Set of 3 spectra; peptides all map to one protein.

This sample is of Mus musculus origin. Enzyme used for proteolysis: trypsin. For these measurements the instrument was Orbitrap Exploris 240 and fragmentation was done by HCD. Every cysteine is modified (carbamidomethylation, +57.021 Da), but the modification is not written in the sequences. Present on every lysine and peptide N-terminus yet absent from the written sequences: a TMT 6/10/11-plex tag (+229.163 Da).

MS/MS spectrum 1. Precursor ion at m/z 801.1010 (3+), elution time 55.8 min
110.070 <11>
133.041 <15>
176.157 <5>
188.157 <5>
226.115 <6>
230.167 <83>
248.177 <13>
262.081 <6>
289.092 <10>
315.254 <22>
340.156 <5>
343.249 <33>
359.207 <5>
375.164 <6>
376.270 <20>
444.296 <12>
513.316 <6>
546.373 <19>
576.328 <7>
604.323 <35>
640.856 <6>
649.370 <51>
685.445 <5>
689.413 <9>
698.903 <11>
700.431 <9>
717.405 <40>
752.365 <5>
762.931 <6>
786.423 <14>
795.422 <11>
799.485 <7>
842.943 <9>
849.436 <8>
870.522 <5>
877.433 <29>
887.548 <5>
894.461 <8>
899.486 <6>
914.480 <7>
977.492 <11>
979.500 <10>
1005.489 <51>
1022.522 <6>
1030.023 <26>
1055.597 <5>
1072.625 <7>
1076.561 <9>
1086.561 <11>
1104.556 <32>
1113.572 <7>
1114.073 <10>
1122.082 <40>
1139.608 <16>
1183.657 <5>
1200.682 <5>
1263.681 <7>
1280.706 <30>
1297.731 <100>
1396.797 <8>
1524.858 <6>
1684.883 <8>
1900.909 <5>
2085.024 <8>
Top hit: ITCLCQVPQNAANRGLK
Confidence in the match: 99%
Runners-up: none in contention
Interpreted peaks: imm C(cam) at 133.041, int. PQ at 226.115, intact tag at 230.167, int. TC at 262.081, int. CQ at 289.092, a1 at 315.254, int. PQN at 340.156, b1 at 343.249, int. TCL at 375.164, y1 at 376.270, b2 at 444.296, y3 at 546.373, a3 at 576.328, b3 at 604.323, y10-NH3 2+ at 640.856, y10 2+ at 649.370, y4-NH3 at 685.445, a4 at 689.413, y11 2+ at 698.903, b4 at 717.405, y12 2+ at 762.931, precursor-NH3 3+ at 795.422, y5-NH3 at 799.485, y13 2+ at 842.943, a5 at 849.436, y6-NH3 at 870.522, b5 at 877.433, y6 at 887.548, y14 2+ at 899.486, a6 at 977.492, y15 2+ at 979.500, b6 at 1005.489, y16 2+ at 1030.023, y8-NH3 at 1055.597, y8 at 1072.625, a7 at 1076.561, b7 at 1104.556, y9-NH3 at 1183.657, y9 at 1200.682, y10-NH3 at 1280.706, y10 at 1297.731, y11 at 1396.797, y12 at 1524.858, y13 at 1684.883

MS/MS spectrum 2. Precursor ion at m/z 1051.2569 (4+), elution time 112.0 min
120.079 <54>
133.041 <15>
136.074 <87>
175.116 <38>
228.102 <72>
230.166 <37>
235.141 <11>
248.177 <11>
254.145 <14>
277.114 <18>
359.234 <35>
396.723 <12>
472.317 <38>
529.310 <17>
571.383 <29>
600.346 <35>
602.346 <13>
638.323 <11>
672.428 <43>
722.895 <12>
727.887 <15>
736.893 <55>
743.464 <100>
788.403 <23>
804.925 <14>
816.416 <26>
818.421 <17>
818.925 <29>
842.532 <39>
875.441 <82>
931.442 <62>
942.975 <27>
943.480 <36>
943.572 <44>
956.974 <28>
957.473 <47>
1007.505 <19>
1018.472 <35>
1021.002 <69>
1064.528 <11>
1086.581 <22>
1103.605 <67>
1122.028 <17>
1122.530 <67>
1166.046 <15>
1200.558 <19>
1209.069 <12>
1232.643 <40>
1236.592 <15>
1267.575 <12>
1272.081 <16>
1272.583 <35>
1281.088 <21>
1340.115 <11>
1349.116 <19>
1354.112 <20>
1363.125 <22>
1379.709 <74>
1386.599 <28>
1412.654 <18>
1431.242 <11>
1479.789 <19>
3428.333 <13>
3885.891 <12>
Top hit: GLEATDDSPKYNYQSDSSGSYVFECTVATVLALR
Confidence in the match: 99%
Runners-up: none in contention
Interpreted peaks: imm F at 120.079, imm C(cam) at 133.041, imm Y at 136.074, y1 at 175.116, intact tag at 230.166, int. FE at 277.114, y3 at 359.234, y4 at 472.317, b3 at 529.310, y5 at 571.383, b4 at 600.346, y6 at 672.428, b10-H2O 2+ at 727.887, b10 2+ at 736.893, y7 at 743.464, b6 at 816.416, b11 2+ at 818.421, b11 2+ iso1 at 818.925, y8 at 842.532, b12 2+ at 875.441, b7 at 931.442, y9 at 943.572, b13 2+ at 956.974, b13 2+ iso1 at 957.473, b8 at 1018.472, b14 2+ at 1021.002, y10-NH3 at 1086.581, y10 at 1103.605, b16 2+ at 1122.028, b18 2+ at 1209.069, y11 at 1232.643, b20-H2O 2+ at 1272.081, b20-NH3 2+ at 1272.583, b20 2+ at 1281.088, b21-NH3 2+ at 1354.112, y12 at 1379.709

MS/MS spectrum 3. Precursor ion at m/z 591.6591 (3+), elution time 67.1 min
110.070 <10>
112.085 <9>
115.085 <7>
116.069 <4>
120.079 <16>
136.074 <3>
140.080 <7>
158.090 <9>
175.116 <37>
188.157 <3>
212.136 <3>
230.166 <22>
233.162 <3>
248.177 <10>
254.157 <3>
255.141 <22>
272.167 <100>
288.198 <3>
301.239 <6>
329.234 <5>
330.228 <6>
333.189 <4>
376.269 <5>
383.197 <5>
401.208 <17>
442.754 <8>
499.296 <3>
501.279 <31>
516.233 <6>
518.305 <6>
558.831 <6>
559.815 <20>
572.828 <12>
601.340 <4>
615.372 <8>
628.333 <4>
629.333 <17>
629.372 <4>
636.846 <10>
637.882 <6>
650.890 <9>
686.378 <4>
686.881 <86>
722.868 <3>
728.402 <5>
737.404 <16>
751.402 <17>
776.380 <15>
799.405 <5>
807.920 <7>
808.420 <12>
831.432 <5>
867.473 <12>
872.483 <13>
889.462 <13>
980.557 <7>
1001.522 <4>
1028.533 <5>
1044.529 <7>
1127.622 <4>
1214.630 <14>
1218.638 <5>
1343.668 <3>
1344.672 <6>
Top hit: VGDQVRLFIDEPR
Confidence in the match: 99%
Runners-up: none in contention
Interpreted peaks: imm R-NH3 at 112.085, imm F at 120.079, y1-NH3 at 158.090, y1 at 175.116, intact tag at 230.166, y2-H2O at 254.157, y2-NH3 at 255.141, y2 at 272.167, a1 at 301.239, b1 at 329.234, y3-H2O at 383.197, y3 at 401.208, b6 2+ at 442.754, b7 2+ at 499.296, b3 at 501.279, y4 at 516.233, b8 2+ at 572.828, a4 at 601.340, y10-NH3 2+ at 628.333, b4 at 629.333, b9 2+ at 629.372, y10 2+ at 636.846, b10 2+ at 686.881, y12 2+ at 722.868, b5 at 728.402, b11 2+ at 751.402, y6 at 776.380, b6-NH3 at 867.473, y7 at 889.462, b7-NH3 at 980.557, y8-NH3 at 1028.533, b8-NH3 at 1127.622

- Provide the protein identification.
  Alanine--tRNA ligase, cytoplasmic (Aars1, Q8BGQ7).

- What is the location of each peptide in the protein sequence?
  GLEATDDSPKYNYQSDSSGSYVFECTVATVLALR (477-510), VGDQVRLFIDEPR (585-597), ITCLCQVPQNAANRGLK (899-915).

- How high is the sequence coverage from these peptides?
  The protein has 968 residues and they cover 64 of them (7%).